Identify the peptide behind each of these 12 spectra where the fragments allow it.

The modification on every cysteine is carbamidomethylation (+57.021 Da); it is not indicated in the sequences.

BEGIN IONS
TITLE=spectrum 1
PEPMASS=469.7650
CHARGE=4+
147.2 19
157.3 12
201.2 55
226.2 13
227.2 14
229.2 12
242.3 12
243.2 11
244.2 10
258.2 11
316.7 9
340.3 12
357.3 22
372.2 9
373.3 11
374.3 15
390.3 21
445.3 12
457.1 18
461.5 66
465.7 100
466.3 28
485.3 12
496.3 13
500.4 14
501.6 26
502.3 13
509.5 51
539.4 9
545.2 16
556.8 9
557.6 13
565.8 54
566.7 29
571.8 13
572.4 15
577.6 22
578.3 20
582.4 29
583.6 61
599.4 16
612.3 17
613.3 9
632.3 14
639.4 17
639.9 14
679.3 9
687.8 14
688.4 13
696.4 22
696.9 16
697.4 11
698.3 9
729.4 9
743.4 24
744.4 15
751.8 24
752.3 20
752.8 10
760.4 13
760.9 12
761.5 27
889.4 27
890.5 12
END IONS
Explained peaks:
147.2: y1
372.2: y3
485.3: y4
889.4: y16++
696.4: b7
639.4: b12++
752.3: b14++
227.2: b2 or y2-NH3
Potential peptides:
1. PEVDVGVVHFTPLIQPK at M+1 [0.80]
Neutral mass: 1875.031 Da (M+1 peak)

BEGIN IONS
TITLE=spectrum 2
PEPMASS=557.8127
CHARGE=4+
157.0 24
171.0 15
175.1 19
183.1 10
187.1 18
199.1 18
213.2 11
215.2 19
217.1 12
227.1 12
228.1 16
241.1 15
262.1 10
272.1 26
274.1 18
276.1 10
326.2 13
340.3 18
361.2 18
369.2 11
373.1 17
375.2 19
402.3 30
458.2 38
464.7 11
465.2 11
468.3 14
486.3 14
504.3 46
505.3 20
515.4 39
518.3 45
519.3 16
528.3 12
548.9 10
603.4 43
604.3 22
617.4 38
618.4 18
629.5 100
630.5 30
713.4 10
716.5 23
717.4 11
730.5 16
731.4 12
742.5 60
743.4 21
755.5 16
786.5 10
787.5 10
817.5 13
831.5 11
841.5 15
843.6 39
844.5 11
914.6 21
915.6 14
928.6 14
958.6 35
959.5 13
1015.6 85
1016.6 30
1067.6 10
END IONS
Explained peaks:
276.1: y2
373.1: y3
187.1: y3++
486.3: y4
617.4: y5
730.5: y6
787.5: y7
213.2: b2
755.5: b7
928.6: b18++
468.3: y4-H2O or y13+++
618.4: y5 13C
Potential peptides:
1. VLVERSAAETVTKGGIMLPEK [0.99]
Error: -1.3 ppm; From protein: 10 kDa heat shock protein, mitochondrial (HSPE1, P61604); Neutral mass: 2227.222 Da

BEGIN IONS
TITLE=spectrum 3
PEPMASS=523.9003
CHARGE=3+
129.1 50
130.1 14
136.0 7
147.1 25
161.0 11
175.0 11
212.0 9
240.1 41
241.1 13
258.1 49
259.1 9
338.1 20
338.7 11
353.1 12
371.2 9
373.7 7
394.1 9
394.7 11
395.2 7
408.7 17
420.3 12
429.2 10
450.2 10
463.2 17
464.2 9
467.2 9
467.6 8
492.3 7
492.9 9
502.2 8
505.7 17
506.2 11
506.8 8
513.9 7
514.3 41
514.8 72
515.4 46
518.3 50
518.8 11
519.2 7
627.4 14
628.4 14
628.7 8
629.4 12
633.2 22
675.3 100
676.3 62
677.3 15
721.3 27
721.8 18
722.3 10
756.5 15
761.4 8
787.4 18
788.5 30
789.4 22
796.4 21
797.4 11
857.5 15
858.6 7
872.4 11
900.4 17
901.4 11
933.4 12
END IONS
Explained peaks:
175.0: y1
518.3: y4
633.2: y5
796.4: y6
933.4: y7
467.2: y7++
628.7: y9++
721.3: y11++
136.0: imm Y
797.4: y6 13C
Potential peptides:
1. KGQCYHYDQTNR [0.90]
Error: +0.0 ppm; From protein: Repetin (RPTN, Q6XPR3); Neutral mass: 1568.679 Da

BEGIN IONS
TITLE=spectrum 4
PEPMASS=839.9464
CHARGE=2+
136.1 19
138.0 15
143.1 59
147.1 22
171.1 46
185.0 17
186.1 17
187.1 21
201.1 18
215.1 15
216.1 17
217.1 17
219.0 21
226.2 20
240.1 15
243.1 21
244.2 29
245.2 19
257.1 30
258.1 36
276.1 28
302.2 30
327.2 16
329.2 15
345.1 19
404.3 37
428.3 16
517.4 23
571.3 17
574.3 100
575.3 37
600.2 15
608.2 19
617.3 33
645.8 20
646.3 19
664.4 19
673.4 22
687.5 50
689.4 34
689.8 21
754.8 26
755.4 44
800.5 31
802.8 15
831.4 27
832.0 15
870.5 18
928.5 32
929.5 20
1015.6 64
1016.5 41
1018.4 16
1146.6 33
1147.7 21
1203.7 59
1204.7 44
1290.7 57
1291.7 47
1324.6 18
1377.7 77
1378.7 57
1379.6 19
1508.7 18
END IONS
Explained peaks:
147.1: y1
276.1: y2
404.3: y3
517.4: y4
574.3: y5
687.5: y6
800.5: y7
928.5: y8
1015.6: y9
1146.6: y10
1203.7: y11
1290.7: y12
645.8: y12++
1377.7: y13
689.4: y13++
1508.7: y14
755.4: y14++
171.1: b2
302.2: b3
664.4: b7
258.1: y2-H2O
143.1: a2
575.3: y5 13C
929.5: y8 13C
1016.5: y9 13C
1147.7: y10 13C
1204.7: y11 13C
1291.7: y12 13C
1378.7: y13 13C
Potential peptides:
1. GLMSSGMSQLIGLKEK [0.99]
Error: -0.7 ppm; From protein: Plakophilin-1 (PKP1, Q13835); Neutral mass: 1677.878 Da

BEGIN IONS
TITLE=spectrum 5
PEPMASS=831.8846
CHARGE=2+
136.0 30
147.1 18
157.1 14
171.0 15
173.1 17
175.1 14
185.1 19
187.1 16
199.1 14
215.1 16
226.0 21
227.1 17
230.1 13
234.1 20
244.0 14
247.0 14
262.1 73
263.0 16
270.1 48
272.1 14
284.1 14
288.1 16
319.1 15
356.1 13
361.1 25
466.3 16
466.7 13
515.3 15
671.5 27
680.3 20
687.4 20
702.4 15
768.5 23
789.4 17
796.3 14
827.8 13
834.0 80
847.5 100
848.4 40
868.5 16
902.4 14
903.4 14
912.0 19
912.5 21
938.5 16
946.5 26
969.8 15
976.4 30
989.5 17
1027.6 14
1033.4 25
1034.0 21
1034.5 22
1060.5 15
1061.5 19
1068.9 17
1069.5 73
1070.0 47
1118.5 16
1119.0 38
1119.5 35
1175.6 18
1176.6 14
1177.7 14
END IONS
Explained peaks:
147.1: y1
262.1: y2
847.5: y9
244.0: b2
903.4: b8
226.0: b2-H2O
848.4: y9 13C
Potential peptides:
1. KDVEPSCSGSSLGPDK [0.65]
Neutral mass: 1661.755 Da

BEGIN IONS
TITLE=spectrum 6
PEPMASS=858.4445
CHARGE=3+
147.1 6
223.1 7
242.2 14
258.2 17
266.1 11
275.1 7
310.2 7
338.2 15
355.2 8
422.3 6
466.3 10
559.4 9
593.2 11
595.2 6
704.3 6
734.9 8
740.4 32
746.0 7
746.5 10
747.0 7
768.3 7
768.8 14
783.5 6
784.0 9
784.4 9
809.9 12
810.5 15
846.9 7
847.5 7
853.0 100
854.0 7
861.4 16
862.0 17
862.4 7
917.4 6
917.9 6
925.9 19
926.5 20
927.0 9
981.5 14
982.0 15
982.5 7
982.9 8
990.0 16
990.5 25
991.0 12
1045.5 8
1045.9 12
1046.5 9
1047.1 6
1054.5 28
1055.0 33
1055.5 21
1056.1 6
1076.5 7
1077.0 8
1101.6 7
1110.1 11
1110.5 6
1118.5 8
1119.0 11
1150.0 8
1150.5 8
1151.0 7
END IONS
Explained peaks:
147.1: y1
275.1: y2
422.3: y3
559.4: y4
704.3: y11++
768.8: y12++
861.4: y14++
926.5: y15++
990.5: y16++
1055.0: y17++
1119.0: y18++
784.0: y19+++
338.2: b3
466.3: b4
595.2: b5
1076.5: b18++
1150.0: b19++
258.2: y2-NH3
784.4: y6-H2O
1045.5: y17-H2O++
310.2: a3
740.4: y18-H2O+++ or y18-NH3+++
Potential peptides:
1. [Gln->pyro-Glu]-QLLQEQESVKQAHLRNEHFQK [0.99]
Error: -1.2 ppm; From protein: Desmoplakin (DSP, P15924); Neutral mass: 2572.312 Da

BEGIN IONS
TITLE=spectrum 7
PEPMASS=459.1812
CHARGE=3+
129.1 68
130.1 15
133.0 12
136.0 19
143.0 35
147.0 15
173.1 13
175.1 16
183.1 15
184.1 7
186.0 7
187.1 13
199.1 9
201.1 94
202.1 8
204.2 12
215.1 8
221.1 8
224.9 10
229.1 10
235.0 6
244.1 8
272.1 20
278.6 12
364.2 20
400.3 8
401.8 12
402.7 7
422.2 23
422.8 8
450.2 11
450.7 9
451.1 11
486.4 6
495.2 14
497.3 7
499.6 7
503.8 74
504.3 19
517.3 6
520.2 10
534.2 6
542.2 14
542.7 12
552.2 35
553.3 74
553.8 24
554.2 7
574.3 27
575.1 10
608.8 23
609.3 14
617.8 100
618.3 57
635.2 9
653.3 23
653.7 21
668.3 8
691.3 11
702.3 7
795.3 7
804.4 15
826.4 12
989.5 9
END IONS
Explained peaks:
147.0: y1
204.2: y2
364.2: y3
495.2: y4
552.2: y5
574.3: y9++
229.1: b2
517.3: b4
129.1: y1-H2O
186.0: y2-H2O
187.1: y2-NH3
201.1: a2
Potential peptides:
1. DLKCCM[Oxidation]GMCGK [0.99]
Error: -0.4 ppm; From protein: Antileukoproteinase (SLPI, P03973); Neutral mass: 1374.522 Da

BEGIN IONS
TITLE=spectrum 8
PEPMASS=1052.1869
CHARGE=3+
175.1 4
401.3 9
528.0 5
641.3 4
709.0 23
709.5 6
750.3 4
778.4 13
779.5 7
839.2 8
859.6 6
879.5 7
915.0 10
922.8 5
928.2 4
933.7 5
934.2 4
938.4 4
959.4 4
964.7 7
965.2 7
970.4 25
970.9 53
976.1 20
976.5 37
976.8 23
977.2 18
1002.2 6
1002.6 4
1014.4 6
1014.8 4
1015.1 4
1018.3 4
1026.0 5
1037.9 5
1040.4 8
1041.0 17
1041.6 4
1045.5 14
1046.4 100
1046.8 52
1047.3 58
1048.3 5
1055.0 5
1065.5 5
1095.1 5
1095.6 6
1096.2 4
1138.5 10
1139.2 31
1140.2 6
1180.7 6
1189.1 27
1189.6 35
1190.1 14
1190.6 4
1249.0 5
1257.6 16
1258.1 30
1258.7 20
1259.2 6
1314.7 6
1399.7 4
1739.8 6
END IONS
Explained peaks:
175.1: y1
401.3: y7++
709.0: y13++
922.8: y17++
1002.2: y19++
1045.5: y20++
1095.1: y21++
1138.5: y22++
1189.1: y23++
839.2: y24+++
933.7: y27+++
976.5: y28+++
1014.8: y29+++
528.0: b5
641.3: b6
778.4: b7
879.5: b8
1065.5: b10
970.9: b28+++
1257.6: y24++ or y11-NH3
1046.4: parent-H2O+++
779.5: b7 13C
Potential peptides:
1. LDQGNLHTSVSSAQGQDAAQSEEKRGITAR [0.90]
Error: -0.3 ppm; From protein: Cornulin (CRNN, Q9UBG3); Neutral mass: 3153.539 Da

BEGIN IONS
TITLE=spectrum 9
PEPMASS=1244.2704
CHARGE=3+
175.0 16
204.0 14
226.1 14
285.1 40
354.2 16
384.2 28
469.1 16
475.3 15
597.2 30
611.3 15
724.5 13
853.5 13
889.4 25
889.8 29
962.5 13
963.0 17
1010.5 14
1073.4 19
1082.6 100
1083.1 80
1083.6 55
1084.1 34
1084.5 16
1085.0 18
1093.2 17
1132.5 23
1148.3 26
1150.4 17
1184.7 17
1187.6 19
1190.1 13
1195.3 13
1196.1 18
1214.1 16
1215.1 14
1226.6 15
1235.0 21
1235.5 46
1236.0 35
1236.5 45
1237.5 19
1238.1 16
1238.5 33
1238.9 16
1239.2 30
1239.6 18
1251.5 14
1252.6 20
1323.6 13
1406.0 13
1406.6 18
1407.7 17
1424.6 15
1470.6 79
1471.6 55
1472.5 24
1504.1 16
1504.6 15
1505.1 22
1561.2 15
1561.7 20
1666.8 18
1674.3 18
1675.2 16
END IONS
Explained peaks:
1010.5: y9
1073.4: y19++
1424.6: y26++
1504.1: y27++
1674.3: y30++
285.1: b2
384.2: b3
611.3: b5
724.5: b6
Potential peptides:
1. FHVNLLCGEEQGSDAALHFNPRLDTSEVVFNSK [0.90]
Error: +1.3 ppm; From protein: Galectin-7 (LGALS7, P47929); Neutral mass: 3729.789 Da

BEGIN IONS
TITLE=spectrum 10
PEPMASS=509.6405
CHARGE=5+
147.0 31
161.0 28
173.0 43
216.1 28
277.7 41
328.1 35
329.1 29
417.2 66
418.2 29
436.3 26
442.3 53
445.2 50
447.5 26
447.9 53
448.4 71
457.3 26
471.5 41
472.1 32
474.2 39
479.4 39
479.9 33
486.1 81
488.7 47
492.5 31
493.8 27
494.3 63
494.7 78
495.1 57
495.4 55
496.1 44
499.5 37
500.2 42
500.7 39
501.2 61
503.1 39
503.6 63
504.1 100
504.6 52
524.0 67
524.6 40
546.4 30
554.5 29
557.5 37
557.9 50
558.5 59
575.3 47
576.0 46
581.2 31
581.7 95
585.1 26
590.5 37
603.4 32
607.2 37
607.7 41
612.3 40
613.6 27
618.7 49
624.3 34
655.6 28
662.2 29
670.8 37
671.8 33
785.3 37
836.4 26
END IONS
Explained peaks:
417.2: y4
554.5: y5
655.6: y6
607.2: y11++
670.8: y12++
447.5: y12+++
836.4: y15++
445.2: b4
546.4: b5
161.0: a2
662.2: y12-H2O++ or y12-NH3++
Potential peptides:
1. TSKQTQEATNDQNRGTETHGQGR [0.99]
Error: -1.9 ppm; From protein: Cornulin (CRNN, Q9UBG3); Neutral mass: 2543.166 Da

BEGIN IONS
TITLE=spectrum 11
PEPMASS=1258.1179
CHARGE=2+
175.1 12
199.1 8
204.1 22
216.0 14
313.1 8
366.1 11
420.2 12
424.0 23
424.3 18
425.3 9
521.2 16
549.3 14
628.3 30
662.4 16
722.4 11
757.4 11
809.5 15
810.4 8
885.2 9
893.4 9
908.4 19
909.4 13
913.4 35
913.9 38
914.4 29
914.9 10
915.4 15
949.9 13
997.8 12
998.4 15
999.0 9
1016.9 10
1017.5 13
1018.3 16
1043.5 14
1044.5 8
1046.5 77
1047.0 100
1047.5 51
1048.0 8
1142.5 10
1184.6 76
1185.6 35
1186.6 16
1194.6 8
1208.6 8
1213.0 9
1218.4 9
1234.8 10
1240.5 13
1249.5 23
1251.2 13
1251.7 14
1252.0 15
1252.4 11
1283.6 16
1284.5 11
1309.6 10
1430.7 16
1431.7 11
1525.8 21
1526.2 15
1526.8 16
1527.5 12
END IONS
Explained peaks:
628.3: y5
757.4: y6
885.2: y7
1184.6: y10
1283.6: y11
1430.7: y12
1047.0: y18++
424.0: b4
521.2: b5
216.0: y2-H2O
1525.8: y13-H2O
1185.6: y10 13C
1284.5: y11 13C
1431.7: y12 13C
Potential peptides:
1. [Gln->pyro-Glu]-QPSQPPPQEIFVPTTKEPCHSK [0.90]
Error: -0.0 ppm; From protein: Small proline-rich protein 3 (SPRR3, Q9UBC9); Neutral mass: 2514.221 Da

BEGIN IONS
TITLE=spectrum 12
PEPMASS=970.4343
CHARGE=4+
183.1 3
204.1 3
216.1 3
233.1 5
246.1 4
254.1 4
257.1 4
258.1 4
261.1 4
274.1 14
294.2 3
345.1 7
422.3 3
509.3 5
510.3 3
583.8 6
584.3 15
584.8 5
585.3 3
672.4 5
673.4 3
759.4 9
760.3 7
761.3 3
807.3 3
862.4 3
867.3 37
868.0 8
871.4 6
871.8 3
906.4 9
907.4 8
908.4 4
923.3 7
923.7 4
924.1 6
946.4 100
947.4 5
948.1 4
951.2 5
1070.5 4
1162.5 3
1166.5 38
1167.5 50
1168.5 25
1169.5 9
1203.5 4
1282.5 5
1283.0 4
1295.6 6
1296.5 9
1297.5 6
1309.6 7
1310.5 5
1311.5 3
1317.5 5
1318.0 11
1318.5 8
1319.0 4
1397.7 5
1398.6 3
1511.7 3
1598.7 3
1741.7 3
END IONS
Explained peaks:
294.2: y2
422.3: y4
509.3: y5
672.4: y6
759.4: y7
906.4: y8
1166.5: y10
583.8: y10++
1295.6: y11
1317.5: b11
Potential peptides:
1. GQFPNLCRLCAGTGENKCAFSSQEPYFSYSGAFK [0.90]
Error: -5.3 ppm; From protein: Lactotransferrin (LTF, P02788); Neutral mass: 3877.708 Da

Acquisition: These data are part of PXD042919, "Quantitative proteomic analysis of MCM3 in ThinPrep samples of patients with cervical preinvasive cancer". Sample: Homo sapiens. Protease: trypsin. Fragment tolerance: 0.5 m/z.